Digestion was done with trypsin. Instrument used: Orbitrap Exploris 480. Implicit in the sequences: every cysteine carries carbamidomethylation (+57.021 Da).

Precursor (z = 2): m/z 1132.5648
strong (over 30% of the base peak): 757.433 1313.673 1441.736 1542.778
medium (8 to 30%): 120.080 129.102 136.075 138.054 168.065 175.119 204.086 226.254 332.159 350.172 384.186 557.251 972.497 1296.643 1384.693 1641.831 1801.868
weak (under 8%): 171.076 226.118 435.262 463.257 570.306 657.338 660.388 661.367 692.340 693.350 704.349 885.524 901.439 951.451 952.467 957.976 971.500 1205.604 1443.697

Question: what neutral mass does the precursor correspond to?
(m/z − 1.00728) × 2 = 2263.115 Da.

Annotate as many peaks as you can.
660.388  y5
757.433  y6
885.524  y7
1313.673  y11
657.338  y11^2
1384.693  y12
1441.736  y13
1542.778  y14
1641.831  y15
1801.868  y16
901.439  y16^2
957.976  y17^2
350.172  b3
463.257  b4
951.451  b9
1296.643  y11-NH3
332.159  b3-H2O
704.349  b6-H2O
226.118  GAP internal
120.080  F immonium

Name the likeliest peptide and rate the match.
#1 FTTLCVTGAPGNCKPWSLRV - 99%